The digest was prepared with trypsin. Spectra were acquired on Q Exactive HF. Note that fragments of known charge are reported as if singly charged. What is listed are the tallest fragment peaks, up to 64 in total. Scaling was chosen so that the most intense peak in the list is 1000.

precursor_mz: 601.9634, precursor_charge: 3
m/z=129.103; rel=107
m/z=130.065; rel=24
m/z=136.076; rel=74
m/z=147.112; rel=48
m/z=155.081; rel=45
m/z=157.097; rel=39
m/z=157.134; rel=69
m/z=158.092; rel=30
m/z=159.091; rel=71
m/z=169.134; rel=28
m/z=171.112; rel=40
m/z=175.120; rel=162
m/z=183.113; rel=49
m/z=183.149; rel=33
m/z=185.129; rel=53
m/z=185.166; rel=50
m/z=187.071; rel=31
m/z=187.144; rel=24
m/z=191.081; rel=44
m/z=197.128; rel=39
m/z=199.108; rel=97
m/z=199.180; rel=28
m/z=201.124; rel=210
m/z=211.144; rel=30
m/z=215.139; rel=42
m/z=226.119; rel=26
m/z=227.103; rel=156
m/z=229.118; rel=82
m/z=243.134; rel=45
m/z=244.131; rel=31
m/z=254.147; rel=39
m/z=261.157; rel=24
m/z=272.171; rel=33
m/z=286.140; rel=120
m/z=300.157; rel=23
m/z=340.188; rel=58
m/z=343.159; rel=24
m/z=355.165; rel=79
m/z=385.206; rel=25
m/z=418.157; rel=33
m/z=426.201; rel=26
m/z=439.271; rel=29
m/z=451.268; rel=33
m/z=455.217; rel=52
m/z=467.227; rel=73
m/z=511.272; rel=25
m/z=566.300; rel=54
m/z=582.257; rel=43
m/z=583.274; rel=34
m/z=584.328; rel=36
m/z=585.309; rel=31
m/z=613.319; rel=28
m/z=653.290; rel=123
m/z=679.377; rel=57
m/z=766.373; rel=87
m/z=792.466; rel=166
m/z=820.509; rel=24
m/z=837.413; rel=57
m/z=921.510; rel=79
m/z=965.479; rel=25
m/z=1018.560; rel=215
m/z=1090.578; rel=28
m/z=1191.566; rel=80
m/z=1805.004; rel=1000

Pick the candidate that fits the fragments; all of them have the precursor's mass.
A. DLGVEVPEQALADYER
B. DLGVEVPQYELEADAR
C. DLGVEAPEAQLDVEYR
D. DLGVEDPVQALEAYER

DLGVEVPEQALADYER (A). Count the b and y ions that match: 12 for A, 6 for B, 6 for C and 5 for D.

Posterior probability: 0.99
Marked peaks:
136.076: imm. Y
158.092: y1-NH3
175.120: y1
201.124: a2
229.118: b2
286.140: b3
300.157: LAD internal
355.165: PEQ internal
385.206: b4
426.201: PEQA internal
455.217: EVPE internal
467.227: y3
582.257: y4
613.319: b6
653.290: y5
766.373: y6
837.413: y7
965.479: y8
1191.566: y10